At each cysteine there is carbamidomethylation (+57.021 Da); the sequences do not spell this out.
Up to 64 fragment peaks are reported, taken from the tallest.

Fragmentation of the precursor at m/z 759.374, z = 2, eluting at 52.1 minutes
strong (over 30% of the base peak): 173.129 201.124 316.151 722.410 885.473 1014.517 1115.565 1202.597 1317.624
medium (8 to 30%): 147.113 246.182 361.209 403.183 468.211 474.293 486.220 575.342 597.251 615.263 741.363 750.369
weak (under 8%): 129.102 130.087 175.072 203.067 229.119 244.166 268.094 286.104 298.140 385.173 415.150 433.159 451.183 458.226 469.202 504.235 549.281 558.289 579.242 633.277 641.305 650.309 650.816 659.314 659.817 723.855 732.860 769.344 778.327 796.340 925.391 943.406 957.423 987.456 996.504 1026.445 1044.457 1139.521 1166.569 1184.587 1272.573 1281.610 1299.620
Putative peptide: SLDSTEYFTLDVK
Reliability: very strong
Intensity explained: 90%
Bonds covered: 11 of 12
Protein match: Protocadherin alpha-3 (PCDHA3, Q9Y5H8)
Protein positions: 171-183
Organism: Homo sapiens
Neutral mass: 1516.733 Da
Order not fixed by the main ion series: S1-L2
Peaks accounted for:
m/z 129.102: y1-H2O
m/z 130.087: y1-NH3
m/z 147.113: y1
m/z 173.129: a2
m/z 175.072: int(DS-CO)
m/z 201.124: b2
m/z 203.067: int(DS)
m/z 229.119: int(LD)
m/z 246.182: y2
m/z 298.140: b3-H2O
m/z 316.151: b3
m/z 361.209: y3
m/z 385.173: b4-H2O
m/z 403.183: b4
m/z 433.159: int(DSTE)
m/z 474.293: y4
m/z 486.220: b5-H2O
m/z 504.235: b5
m/z 549.281: y9-H2O(2+)
m/z 558.289: y9(2+)
m/z 575.342: y5
m/z 615.263: b6-H2O
m/z 633.277: b6
m/z 650.309: y11-H2O(2+)
m/z 650.816: y11-H2O(2+) iso1
m/z 659.314: y11(2+)
m/z 659.817: y11(2+) iso1
m/z 722.410: y6
m/z 750.369: p-H2O(2+)
m/z 778.327: b7-H2O
m/z 796.340: b7
m/z 885.473: y7
m/z 925.391: b8-H2O
m/z 943.406: b8
m/z 996.504: y8-H2O
m/z 1014.517: y8
m/z 1026.445: b9-H2O
m/z 1044.457: b9
m/z 1115.565: y9
m/z 1139.521: b10-H2O
m/z 1184.587: y10-H2O
m/z 1202.597: y10
m/z 1272.573: b11
m/z 1299.620: y11-H2O
m/z 1317.624: y11

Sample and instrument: Organism(s): Homo sapiens. Fragmentation used: HCD.